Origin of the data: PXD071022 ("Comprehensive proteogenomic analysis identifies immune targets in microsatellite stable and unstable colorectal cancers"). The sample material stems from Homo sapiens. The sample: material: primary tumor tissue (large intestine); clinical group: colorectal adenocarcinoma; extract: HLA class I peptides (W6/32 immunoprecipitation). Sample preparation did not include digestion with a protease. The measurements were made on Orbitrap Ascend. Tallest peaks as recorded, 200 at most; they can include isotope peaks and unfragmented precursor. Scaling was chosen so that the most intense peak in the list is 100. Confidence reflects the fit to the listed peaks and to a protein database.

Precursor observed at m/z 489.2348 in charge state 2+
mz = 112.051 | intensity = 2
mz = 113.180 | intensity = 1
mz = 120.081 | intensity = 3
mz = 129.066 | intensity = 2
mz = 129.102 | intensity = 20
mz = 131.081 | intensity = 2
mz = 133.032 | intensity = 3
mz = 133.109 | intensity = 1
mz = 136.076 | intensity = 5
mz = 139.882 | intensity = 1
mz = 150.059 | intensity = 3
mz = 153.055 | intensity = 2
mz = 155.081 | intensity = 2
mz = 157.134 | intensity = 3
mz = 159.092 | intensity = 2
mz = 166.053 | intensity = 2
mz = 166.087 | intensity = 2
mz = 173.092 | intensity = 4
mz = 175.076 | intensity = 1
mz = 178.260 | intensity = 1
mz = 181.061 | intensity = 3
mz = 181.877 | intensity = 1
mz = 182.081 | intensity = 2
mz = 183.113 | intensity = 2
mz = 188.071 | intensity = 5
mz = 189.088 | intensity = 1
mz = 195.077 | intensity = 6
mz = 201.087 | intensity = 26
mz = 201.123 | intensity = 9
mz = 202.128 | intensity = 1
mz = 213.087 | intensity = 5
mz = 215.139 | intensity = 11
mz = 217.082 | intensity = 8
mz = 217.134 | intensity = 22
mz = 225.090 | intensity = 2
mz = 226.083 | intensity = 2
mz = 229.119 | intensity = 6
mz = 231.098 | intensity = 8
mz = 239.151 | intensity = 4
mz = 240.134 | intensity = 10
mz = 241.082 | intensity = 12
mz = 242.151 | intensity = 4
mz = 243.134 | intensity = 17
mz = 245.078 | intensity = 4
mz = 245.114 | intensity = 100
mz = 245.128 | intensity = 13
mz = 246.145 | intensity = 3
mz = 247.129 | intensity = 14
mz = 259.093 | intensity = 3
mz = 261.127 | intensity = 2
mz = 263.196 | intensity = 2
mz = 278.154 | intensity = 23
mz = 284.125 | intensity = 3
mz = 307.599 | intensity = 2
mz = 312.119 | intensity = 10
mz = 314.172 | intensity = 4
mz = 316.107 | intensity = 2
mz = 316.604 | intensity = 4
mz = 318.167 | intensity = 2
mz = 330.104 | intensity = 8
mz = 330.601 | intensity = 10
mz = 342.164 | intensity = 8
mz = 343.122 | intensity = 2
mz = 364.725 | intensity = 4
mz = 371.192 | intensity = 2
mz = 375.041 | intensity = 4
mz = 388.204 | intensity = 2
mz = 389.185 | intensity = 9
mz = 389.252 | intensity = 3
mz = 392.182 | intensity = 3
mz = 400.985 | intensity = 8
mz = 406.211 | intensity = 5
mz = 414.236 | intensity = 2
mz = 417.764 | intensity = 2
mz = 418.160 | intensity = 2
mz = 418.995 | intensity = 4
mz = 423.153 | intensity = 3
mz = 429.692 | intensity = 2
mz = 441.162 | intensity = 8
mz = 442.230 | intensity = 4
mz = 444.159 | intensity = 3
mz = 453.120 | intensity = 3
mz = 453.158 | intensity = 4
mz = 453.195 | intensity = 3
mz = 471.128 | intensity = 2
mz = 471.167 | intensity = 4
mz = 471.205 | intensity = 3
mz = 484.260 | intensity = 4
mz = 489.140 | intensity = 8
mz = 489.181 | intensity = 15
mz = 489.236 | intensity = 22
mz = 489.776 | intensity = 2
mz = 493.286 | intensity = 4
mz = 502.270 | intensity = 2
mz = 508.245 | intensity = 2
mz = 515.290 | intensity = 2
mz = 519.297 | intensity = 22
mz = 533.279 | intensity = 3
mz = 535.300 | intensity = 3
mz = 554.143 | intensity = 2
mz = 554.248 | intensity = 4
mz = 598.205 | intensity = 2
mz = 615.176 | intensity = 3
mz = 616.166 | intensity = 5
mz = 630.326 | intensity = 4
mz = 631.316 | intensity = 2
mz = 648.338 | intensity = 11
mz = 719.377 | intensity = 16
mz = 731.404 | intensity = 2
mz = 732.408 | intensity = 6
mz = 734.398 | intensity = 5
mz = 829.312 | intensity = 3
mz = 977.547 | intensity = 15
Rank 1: EEAELQKM, 99%
Modified residues: none
Formula: C40H68N10O16S
Calculated mass: 976.4535 Da
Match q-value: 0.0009
From protein: Epithelial-stromal interaction protein 1 (EPSTI1, Q96J88)
Residues: 149-156
Neutral mass: 976.455 Da
Explained peaks: 150.06 is y1, 231.10 is a2, 241.08 is b2-H2O, 259.09 is b2, 261.13 is y2-NH3, 278.15 is y2, 312.12 is b3-H2O, 314.17 is int(AEL), 371.19 is int(ELQ), 388.20 is y3-H2O, 389.19 is y3-NH3, 406.21 is y3, 441.16 is b4-H2O, 442.23 is int(AELQ), 489.24 is p 2+, 502.27 is y4-NH3, 519.30 is y4, 554.25 is b5-H2O, 630.33 is y5-H2O, 631.32 is y5-NH3, 648.34 is y5, 719.38 is y6